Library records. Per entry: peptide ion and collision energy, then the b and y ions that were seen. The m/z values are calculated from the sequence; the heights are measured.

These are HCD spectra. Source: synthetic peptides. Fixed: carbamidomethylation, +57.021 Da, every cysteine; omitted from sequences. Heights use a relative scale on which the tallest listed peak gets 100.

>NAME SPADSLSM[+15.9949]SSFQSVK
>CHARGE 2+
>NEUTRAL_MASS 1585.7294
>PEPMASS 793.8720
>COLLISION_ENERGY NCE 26
#,m/z (Th),I(rel) [%],Ion
1,147.113,27,y1
2,185.092,28,b2
3,246.181,7,y2
4,256.129,21,b3
5,333.213,34,y3
6,371.156,54,b4
7,458.188,27,b5
8,461.272,14,y4
9,571.272,27,b6
10,608.340,19,y5
11,658.304,7,b7
12,695.372,22,y6
13,750.356,48,y14++
14,782.404,34,y7
15,805.340,6,b8
16,929.440,29,y8
17,1016.472,100,y9
18,1129.556,37,y10
19,1216.588,40,y11
20,1331.615,34,y12
21,1402.652,15,y13

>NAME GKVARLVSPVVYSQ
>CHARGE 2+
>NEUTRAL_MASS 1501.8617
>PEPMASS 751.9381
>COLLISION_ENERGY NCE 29
#,m/z (Th),I(rel) [%],Ion
1,147.076,64,y1
2,186.124,8,b2
3,234.108,100,y2
4,285.192,3,b3
5,356.229,1,b4
6,362.745,1,b7++
7,397.172,39,y3
8,406.261,3,b8++
9,454.787,16,b9++
10,496.240,9,y4
11,504.322,58,b10++
12,512.330,4,b5
13,553.856,69,b11++
14,595.309,1,y5
15,625.414,4,b6
16,635.388,30,b12++
17,678.904,12,b13++
18,692.361,10,y6
19,724.483,25,b7
20,779.393,5,y7
21,811.515,17,b8
22,908.568,1,b9
23,1007.636,38,b10
24,1106.704,74,b11
25,1147.647,1,y10
26,1218.684,3,y11
27,1269.768,33,b12
28,1317.753,3,y12
29,1356.800,8,b13

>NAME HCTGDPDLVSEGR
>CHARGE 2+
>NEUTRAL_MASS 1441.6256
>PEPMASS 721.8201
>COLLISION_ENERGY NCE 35
#,m/z (Th),I(rel) [%],Ion
1,175.119,28,y1
2,232.140,15,y2
3,298.097,57,b2
4,399.145,6,b3
5,448.215,22,y4
6,547.283,8,y5
7,571.193,29,b5
8,660.367,25,y6
9,872.447,100,y8
10,1044.496,17,y10
11,1145.543,34,y11
12,1305.574,23,y12

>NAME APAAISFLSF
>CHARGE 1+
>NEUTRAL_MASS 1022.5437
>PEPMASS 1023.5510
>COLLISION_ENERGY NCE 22
#,m/z (Th),I(rel) [%],Ion
1,169.097,1,b2
2,240.134,4,b3
3,253.118,1,y2
4,311.171,9,b4
5,366.202,1,y3
6,424.255,40,b5
7,511.287,19,b6
8,513.271,1,y4
9,600.303,4,y5
10,658.356,47,b7
11,713.387,7,y6
12,771.440,100,b8
13,784.424,5,y7
14,855.461,2,y8
15,858.472,44,b9
16,952.514,2,y9